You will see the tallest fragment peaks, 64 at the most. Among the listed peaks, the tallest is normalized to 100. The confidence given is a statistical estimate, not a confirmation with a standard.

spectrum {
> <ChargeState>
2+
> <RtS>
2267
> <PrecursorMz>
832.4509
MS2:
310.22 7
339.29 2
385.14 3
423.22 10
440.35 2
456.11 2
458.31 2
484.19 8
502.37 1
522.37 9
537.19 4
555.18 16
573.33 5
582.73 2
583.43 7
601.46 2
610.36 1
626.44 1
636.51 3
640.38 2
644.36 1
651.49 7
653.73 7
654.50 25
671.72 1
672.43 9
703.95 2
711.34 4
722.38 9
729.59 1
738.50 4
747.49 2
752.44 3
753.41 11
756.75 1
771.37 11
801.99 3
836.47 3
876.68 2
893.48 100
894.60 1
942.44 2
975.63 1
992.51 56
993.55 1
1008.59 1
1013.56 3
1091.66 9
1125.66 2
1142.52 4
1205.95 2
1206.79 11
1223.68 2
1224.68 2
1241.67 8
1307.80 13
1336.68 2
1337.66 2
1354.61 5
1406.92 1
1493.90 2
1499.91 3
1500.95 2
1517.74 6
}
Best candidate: AVSVTDVVGNAEVLYK, probability 99%
Mods: none
Elemental formula: C74H122N18O25
Calculated mass: 1662.8829 Da
Mass error: +2.6 ppm
Cleavages seen: 13 of 15
Protein match: Lipoprotein (MXAN_2710, Q1D8U6)
Termini: one end was not made by the enzyme
Interpreted peaks: y_2 (310.22), b_4-H2O (339.29), y_3 (423.22), b_5 (458.31), y_4 (522.37), b_6-H2O (555.18), b_6 (573.33), y_5 (651.49), b_7-H2O or y_12(2+) (654.50), b_7 (672.43), y_6 (722.38), y_14-H2O(2+) (738.50), y_14(2+) (747.49), b_8-H2O (753.41), b_8 (771.37), y_7 (836.47), y_8 (893.48), y_8 iso1 (894.60), b_10 (942.44), y_9 (992.51), y_9 iso1 (993.55), b_11 (1013.56), y_10 (1091.66), b_12 (1142.52), y_11 (1206.79), b_13-NH3 (1224.68), b_13 (1241.67), y_12 (1307.80), b_14-H2O (1336.68), b_14 (1354.61), y_14 (1493.90), b_15-H2O (1499.91), b_15-H2O iso1 (1500.95), b_15 (1517.74)

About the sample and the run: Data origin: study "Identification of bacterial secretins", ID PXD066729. Cell envelopes isolated by mechanical breakage and differential centrifugation, Triton X-100 autolysis, ultracentrifugation, CsCl and sucrose gradients; nozzle-enriched fractions or SDS-PAGE bands trypsin-digested; label-free LC-MS/MS on Orbitrap Elite. Sample details: material: cell envelope. Cleaved with trypsin. Acquisition details: instrument LTQ Orbitrap Elite, fragmentation CID. Fragments were measured at unit resolution, so match them within 0.5 m/z.